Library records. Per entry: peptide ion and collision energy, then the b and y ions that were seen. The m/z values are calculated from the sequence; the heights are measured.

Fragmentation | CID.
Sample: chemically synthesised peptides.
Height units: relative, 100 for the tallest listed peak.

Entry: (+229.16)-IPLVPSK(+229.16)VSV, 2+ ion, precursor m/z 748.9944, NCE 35
343.254 ... 35 (b1)
553.391 ... 5 (b3)
577.871 ... 4 (y9²⁺)
597.405 ... 3 (b7²⁺)
646.939 ... 9 (b8²⁺)
652.460 ... 18 (b4)
690.455 ... 4 (b9²⁺)
845.529 ... 37 (y6)
944.598 ... 5 (y7)
1057.682 ... 1 (y8)
1154.735 ... 100 (y9)

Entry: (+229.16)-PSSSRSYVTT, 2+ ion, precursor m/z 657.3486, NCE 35
221.113 ... 8 (y2)
363.693 ... 3 (y6²⁺)
372.714 ... 27 (b5²⁺)
407.209 ... 10 (y7²⁺)
414.255 ... 12 (b2)
416.230 ... 16 (b6²⁺)
494.241 ... 3 (y9²⁺)
497.761 ... 43 (b7²⁺)
501.287 ... 14 (b3)
547.296 ... 92 (b8²⁺)
570.277 ... 4 (y5)
588.319 ... 36 (b4)
597.819 ... 100 (b9²⁺)
726.378 ... 4 (y6)
744.420 ... 10 (b5)
813.410 ... 10 (y7)
831.452 ... 1 (b6)
900.442 ... 16 (y8)
987.474 ... 9 (y9)
994.516 ... 6 (b7)
1093.584 ... 18 (b8)
1194.632 ... 3 (b9)

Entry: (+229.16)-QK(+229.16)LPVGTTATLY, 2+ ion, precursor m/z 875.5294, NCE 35
358.229 ... 3 (b1)
541.360 ... 3 (b6²⁺)
591.884 ... 10 (b7²⁺)
642.408 ... 22 (b8²⁺)
669.345 ... 18 (y6)
677.927 ... 50 (b9²⁺)
696.919 ... 1 (y11²⁺)
715.487 ... 6 (b2)
728.450 ... 100 (b10²⁺)
784.992 ... 60 (b11²⁺)
825.435 ... 2 (y8)
828.571 ... 27 (b3)
922.488 ... 12 (y9)
925.624 ... 1 (b4)
1024.692 ... 10 (b5)
1035.572 ... 2 (y10)
1081.713 ... 3 (b6)
1182.761 ... 5 (b7)
1283.809 ... 3 (b8)
1354.846 ... 4 (b9)
1392.830 ... 2 (y11)
1455.894 ... 1 (b10)

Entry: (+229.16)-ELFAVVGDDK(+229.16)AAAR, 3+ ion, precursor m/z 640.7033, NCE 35
246.156 ... 1 (y2)
317.193 ... 1 (y3)
359.213 ... 23 (b1)
373.248 ... 91 (y5²⁺)
388.230 ... 4 (y4)
430.761 ... 100 (y6²⁺)
472.297 ... 16 (b2)
488.275 ... 7 (y7²⁺)
516.785 ... 12 (y8²⁺)
566.320 ... 8 (y9²⁺)
615.854 ... 14 (y10²⁺)
619.365 ... 28 (b3)
651.372 ... 12 (y11²⁺)
690.402 ... 40 (b4)
724.907 ... 32 (y12²⁺)
745.488 ... 11 (y5)
766.940 ... 17 (b10²⁺)
781.449 ... 48 (y13²⁺)
789.471 ... 40 (b5)
802.458 ... 22 (b11²⁺)
837.977 ... 38 (b12²⁺)
860.515 ... 10 (y6)
873.496 ... 66 (b13²⁺)
888.539 ... 18 (b6)
945.561 ... 3 (b7)
975.542 ... 2 (y7)
1032.564 ... 13 (y8)
1060.588 ... 28 (b8)
1131.632 ... 8 (y9)
1175.615 ... 20 (b9)
1230.700 ... 2 (y10)
1301.737 ... 1 (y11)

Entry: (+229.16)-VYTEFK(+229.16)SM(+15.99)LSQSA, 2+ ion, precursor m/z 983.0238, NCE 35
329.239 ... 21 (b1)
392.178 ... 2 (y4)
492.302 ... 20 (b2)
505.262 ... 5 (y5)
548.797 ... 3 (y8²⁺)
593.350 ... 12 (b3)
613.863 ... 21 (b6²⁺)
622.331 ... 6 (y9²⁺)
652.297 ... 5 (y6)
657.379 ... 21 (b7²⁺)
722.392 ... 45 (b4)
730.897 ... 40 (b8²⁺)
737.376 ... 3 (y11²⁺)
739.329 ... 5 (y7)
787.439 ... 37 (b9²⁺)
818.908 ... 3 (y12²⁺)
830.955 ... 44 (b10²⁺)
869.461 ... 19 (b5)
894.984 ... 100 (b11²⁺)
938.500 ... 70 (b12²⁺)
1096.587 ... 11 (y8)
1226.719 ... 32 (b6)
1243.655 ... 16 (y9)
1313.751 ... 6 (b7)
1372.698 ... 11 (y10)
1460.786 ... 3 (b8)
1473.746 ... 12 (y11)
1573.870 ... 18 (b9)
1636.809 ... 22 (y12)
1660.902 ... 4 (b10)